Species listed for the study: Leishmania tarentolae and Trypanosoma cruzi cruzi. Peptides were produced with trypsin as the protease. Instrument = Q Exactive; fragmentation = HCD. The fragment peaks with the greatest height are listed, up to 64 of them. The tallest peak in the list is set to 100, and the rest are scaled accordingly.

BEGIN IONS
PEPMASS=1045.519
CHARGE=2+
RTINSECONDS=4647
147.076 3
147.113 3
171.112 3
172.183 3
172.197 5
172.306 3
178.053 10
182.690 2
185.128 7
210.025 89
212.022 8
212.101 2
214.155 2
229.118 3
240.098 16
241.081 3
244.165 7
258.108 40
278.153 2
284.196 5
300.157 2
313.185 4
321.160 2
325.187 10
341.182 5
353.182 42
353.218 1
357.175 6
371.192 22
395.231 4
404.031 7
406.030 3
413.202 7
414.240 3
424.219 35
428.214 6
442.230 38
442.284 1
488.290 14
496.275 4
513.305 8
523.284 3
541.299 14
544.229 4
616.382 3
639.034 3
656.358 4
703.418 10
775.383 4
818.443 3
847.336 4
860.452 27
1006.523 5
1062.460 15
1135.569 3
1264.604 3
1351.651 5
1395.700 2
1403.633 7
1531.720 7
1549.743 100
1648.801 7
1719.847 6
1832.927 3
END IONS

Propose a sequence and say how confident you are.
EQIAVPTSEESTDSKPLMK
ID confidence: confident

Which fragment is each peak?
y1+ = 147.113, internal AV = 171.112, internal IA = 185.128, b2-H2O+ = 240.098, b2-NH3+ = 241.081, b2+ = 258.108, y2+ = 278.153, internal IAV = 284.196, internal QIA = 313.185, b3-H2O+ = 353.182, b3+ = 371.192, b4-H2O+ = 424.219, internal DSKP = 428.214, b4+ = 442.230, y4+ = 488.290, a5+ = 513.305, b5-H2O+ = 523.284, b5+ = 541.299, y5+ = 616.382, y6+ = 703.418, y7+ = 818.443, y9+ = 1006.523, y10+ = 1135.569, y11+ = 1264.604, y12+ = 1351.651, y14-H2O+ = 1531.720, y14+ = 1549.743, y15+ = 1648.801, y16+ = 1719.847, y17+ = 1832.927

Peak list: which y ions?
y1, y2, y4, y5, y6, y7, y9, y10, y11, y12, y14, y15, y16 and y17.

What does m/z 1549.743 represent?
m/z 1549.743 is identified as y14+, representing the last 14 residues (PTSEESTDSKPLMK), charge 1+.

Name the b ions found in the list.
b2, b3, b4 and b5.